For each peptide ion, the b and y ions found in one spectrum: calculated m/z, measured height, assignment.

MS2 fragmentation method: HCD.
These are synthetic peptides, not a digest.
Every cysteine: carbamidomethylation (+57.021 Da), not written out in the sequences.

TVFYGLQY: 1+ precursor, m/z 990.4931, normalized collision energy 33
201.123|100 "b2+",
348.192|86 "b3+",
310.140|51 "y2+",
568.277|17 "b5+",
681.361|11 "b6+",
423.224|8 "y3+",
643.309|8 "y5+",
182.081|5 "y1+",
511.255|5 "b4+",
480.245|4 "y4+",
790.377|4 "y6+"

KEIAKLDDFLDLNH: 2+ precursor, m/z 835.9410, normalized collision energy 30
156.077|100 "y1+",
270.120|44 "y2+",
1101.521|28 "y9+",
758.383|26 "y6+",
570.361|25 "b5+",
371.229|24 "b3+",
383.204|24 "y3+",
442.266|24 "b4+",
988.437|21 "y8+",
498.231|19 "y4+",
683.445|17 "b6+",
707.372|16 "y12++",
771.894|16 "y13++",
1288.678|16 "b11+",
913.499|15 "b8+",
873.410|14 "y7+",
1229.616|14 "y10+",
1300.653|14 "y11+",
644.843|13 "b11++",
798.472|13 "b7+",
1173.651|12 "b10+",
1401.762|12 "b12+",
1515.805|10 "b13+",
258.145|8 "b2+",
611.315|8 "y5+",
1060.567|6 "b9+",
615.312|5 "y10++",
650.830|5 "y11++",
1413.737|5 "y12+",
587.329|2 "b10++",
701.385|2 "b12++"

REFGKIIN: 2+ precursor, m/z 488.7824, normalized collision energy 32
618.336|100 "b5+",
731.420|82 "b6+",
366.214|52 "b6++",
422.756|37 "b7++",
133.061|34 "y1+",
246.145|30 "y2+",
490.241|18 "b4+",
844.504|11 "b7+",
309.672|9 "b5++",
433.219|4 "b3+",
286.151|3 "b2+"

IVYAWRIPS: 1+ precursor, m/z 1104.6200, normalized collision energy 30
789.441|100 "b6+",
902.525|48 "b7+",
447.260|32 "b4+",
376.223|27 "b3+",
633.340|14 "b5+",
213.160|12 "b2+",
472.288|10 "y4+",
999.577|8 "b8+",
203.103|7 "y2+"

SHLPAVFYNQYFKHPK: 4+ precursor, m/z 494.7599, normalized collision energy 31
506.272|100 "b5+",
338.182|94 "b3+",
686.346|73 "y10++",
612.812|72 "y9++",
244.166|53 "y2+",
225.098|43 "b2+",
531.280|41 "y8++",
605.341|40 "b6+",
147.113|22 "y1+",
381.224|17 "y3+",
819.451|16 "y6+",
656.388|14 "y5+",
435.235|8 "b4+",
947.510|8 "y7+",
1061.553|8 "y8+",
735.880|7 "y11++",
458.240|6 "b8++",
509.319|6 "y4+",
457.900|5 "y10+++",
410.229|4 "y6++",
752.409|4 "b7+",
408.877|2 "y9+++",
1224.616|2 "y9+",
191.116|1 "y3++"

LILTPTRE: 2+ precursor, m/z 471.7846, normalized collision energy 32
716.394|100 "y6+",
502.262|41 "y4+",
603.310|33 "y5+",
227.175|26 "b2+",
251.635|6 "y4++",
829.478|6 "y7+",
340.259|2 "b3+",
405.209|2 "y3+"

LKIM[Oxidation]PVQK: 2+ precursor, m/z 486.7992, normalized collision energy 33
147.113|100 "y1+",
731.412|69 "y6+",
471.293|68 "y4+",
242.186|43 "b2+",
430.257|43 "y7++",
618.328|26 "y5+",
275.171|18 "y2+",
374.240|11 "y3+",
859.507|11 "y7+",
355.270|10 "b3+",
502.306|9 "b4+",
698.427|7 "b6+"

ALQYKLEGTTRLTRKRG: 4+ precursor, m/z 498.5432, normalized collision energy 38
560.329|100 "y14+++",
694.410|78 "y12++",
463.276|53 "y12+++",
637.868|53 "y11++",
573.347|44 "y10++",
505.974|42 "y13+++",
758.458|42 "y13++",
185.128|33 "b2+",
425.581|31 "y11+++",
382.567|24 "y10+++",
313.187|20 "b3+",
603.015|15 "y15+++",
360.235|13 "y3+"